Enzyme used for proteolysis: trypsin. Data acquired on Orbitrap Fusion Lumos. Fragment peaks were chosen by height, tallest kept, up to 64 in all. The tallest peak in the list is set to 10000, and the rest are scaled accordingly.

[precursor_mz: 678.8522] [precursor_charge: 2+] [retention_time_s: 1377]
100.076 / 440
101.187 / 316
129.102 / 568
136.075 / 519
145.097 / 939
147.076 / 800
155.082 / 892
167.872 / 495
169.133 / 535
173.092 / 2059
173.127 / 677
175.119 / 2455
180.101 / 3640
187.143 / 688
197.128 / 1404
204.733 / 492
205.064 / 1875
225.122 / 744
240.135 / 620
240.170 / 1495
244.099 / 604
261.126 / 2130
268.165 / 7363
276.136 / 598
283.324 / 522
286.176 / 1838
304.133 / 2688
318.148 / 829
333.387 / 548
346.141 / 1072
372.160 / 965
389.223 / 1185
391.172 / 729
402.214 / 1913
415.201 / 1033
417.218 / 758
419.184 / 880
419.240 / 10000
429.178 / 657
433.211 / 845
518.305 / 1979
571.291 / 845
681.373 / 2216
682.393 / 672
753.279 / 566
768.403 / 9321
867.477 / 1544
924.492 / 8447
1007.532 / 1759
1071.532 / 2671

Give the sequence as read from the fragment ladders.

Precursor: m/z 678.8522; charge: 2+; neutral mass: 1355.690 Da.

With water plus a proton (19.018) as the starting point, the y ladder from the C-terminus reads:
y1 175.119: +156.101 = R
y3 419.240: +244.121 = tentatively F + P, or L/I + M, order unknown
y4 518.305: +99.065 = V
y5 681.373: +163.068 = Y
y6 768.403: +87.030 = S
y7 867.477: +99.074 = V
y8 924.492: +57.015 = G
y9 1071.532: +147.040 = M(+15.99)
What remains between the final y ion and the whole peptide (MH+)? 285.17 = tentatively V + W, order unknown

b series, read from the N-terminus, starting from a proton (1.007):
b2 173.092: +172.085 = tentatively A + T, order unknown
b3 286.176: +113.084 = L/I
b4 433.211: +147.035 = M(+15.99)

These steps get as far as [172.085 Da]LM(+15.99)GVSYV[244.121 Da]R, leaving the gaps open. Each L may be isoleucine.

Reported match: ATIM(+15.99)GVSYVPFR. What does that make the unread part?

Gap 172.085 -> AT (172.085)
Gap 244.121 -> PF (244.121)
Calculated mass 1355.691 Da; observed 1355.690 Da.

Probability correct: 0.99
Fragment annotation: y3 419.240, y6 768.403, y8 924.492, b3-H2O 268.165, int M(+15.99)GV 304.133, y9 1071.532, y1 175.119, y5 681.373, int IM(+15.99) 261.126, b2 173.092, y4 518.305, y3-NH3 402.214, int M(+15.99)G 205.064, b3 286.176, y9-CH4SO 1007.532, y7 867.477, int VP 197.128, b4-H2O 415.201, a2 145.097, b2-H2O 155.082, b4 433.211, b6-H2O 571.291, int IM(+15.99)G 318.148, int IM(+15.99)GV 417.218, int VP-CO 169.133, imm. Y 136.075